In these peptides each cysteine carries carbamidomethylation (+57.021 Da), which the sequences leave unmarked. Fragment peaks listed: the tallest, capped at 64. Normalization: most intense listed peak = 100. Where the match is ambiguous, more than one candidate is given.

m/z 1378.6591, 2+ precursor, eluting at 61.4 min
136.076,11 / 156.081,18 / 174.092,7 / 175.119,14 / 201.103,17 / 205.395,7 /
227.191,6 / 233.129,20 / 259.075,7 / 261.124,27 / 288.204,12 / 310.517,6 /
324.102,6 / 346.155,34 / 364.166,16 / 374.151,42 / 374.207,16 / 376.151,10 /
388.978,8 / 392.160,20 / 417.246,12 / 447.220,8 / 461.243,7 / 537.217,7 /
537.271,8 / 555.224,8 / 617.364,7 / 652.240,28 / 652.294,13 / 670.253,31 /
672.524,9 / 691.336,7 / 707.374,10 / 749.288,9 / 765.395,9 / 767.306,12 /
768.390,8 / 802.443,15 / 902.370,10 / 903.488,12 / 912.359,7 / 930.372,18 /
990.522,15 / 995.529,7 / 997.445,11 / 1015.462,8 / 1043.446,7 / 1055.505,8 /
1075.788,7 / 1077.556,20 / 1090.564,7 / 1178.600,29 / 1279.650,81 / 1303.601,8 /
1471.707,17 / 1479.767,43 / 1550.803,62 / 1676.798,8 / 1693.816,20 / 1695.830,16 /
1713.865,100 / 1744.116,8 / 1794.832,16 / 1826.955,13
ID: [+42.0106]-WYYDPYIYATVTTSSTGQTVELR (probable)
PTMs: acetylation on the N-terminus
Elemental formula: C127H182N28O41
Calculated monoisotopic mass: 2755.3017 Da
Precursor error: +0.7 ppm
Backbone bonds with an ion: 18 of 22
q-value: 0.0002
Measured neutral mass: 2755.304 Da
Order not shown by the fragments: W1-Y2, T10-V11, G17-Q18, T19-V20
Fragment assignments: 175.119 [y_1+]; 288.204 [y_2+]; 417.246 [y_3+]; 617.364 [y_5+]; 802.443 [y_7+]; 903.488 [y_8+]; 990.522 [y_9+]; 1077.556 [y_10+]; 1178.600 [y_11+]; 1279.650 [y_12+]; 1479.767 [y_14+]; 1550.803 [y_15+]; 1713.865 [y_16+]; 1826.955 [y_17+]; 392.160 [b_2+]; 555.224 [b_3+]; 670.253 [b_4+]; 767.306 [b_5+]; 930.372 [b_6+]; 1043.446 [b_7+]; 374.151 [b_2-H2O+]; 537.217 [b_3-H2O+]; 652.240 [b_4-H2O+]; 749.288 [b_5-H2O+]; 912.359 [b_6-H2O+]; 201.103 [a_1+]; 364.166 [a_2+]; 902.370 [a_6+]; 1015.462 [a_7+]; 233.129 [internal-PY-CO]; 261.124 [internal-PY]; 374.207 [internal-PYI]; 376.151 [internal-YDP]; 537.271 [internal-PYIY]; 136.076 [imm Y]

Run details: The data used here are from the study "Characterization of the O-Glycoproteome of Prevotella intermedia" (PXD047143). Taxonomy: Prevotella intermedia ATCC 25611 = DSM 20706. The sample: strain: ATCC 25611. enzyme=trypsin. Acquired on Orbitrap Fusion Lumos.